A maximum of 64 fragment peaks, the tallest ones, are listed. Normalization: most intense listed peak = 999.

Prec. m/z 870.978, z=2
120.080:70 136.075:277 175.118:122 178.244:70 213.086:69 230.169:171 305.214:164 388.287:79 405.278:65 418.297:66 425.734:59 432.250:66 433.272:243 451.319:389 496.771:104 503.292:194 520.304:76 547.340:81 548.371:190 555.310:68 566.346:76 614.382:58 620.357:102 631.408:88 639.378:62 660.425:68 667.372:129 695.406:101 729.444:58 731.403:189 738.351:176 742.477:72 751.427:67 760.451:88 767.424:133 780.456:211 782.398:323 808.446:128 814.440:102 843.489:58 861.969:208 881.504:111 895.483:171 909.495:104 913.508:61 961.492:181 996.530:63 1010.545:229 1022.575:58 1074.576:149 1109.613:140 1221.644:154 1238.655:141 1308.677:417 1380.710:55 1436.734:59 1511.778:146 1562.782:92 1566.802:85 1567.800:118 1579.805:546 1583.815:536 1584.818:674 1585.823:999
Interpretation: [TMTpro]-QSFLTEVEQLSR [99%]
Modified residues: a TMTpro tag on the N-terminus; Backbone bonds with an ion: 9 of 11; Measured neutral mass: 1739.941 Da; Residues whose order the peaks leave open: Q9-S11
Ion assignments: 120.08 imm. F, 175.12 y1, 305.21 tag ion, 405.28 a1, 433.27 b1, 503.29 y4, 520.30 b2, 639.38 a3, 667.37 b3, 731.40 y6, 780.46 b4, 861.97 p-H2O++, 881.50 b5, 961.49 y8, 1010.55 b6, 1074.58 y9, 1109.61 b7, 1221.64 y10, 1238.66 b8, 1308.68 y11

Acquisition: The sample under study is from Homo sapiens. Recorded for this sample: strain: GSC456; material: glioblastoma stem cells; health: glioblastoma; fraction: 04. Proteins were digested with trypsin. Tandem mass spectra were obtained on Orbitrap Fusion Lumos by means of HCD fragmentation.